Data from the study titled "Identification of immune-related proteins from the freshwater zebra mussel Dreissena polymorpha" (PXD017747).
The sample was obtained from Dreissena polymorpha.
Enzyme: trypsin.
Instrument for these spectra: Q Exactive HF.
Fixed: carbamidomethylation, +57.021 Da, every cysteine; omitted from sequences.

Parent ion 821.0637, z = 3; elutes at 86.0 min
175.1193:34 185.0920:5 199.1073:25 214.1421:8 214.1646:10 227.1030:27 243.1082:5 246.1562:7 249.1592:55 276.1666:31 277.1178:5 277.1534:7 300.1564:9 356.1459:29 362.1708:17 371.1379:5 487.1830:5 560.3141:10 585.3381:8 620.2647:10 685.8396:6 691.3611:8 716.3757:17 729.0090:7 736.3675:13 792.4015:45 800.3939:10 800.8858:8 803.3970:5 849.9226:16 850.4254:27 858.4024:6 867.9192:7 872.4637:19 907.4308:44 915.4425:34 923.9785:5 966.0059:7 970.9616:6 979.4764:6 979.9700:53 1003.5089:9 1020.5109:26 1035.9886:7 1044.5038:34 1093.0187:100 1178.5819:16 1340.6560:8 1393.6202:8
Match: unknown
Neutral mass: 2460.169 Da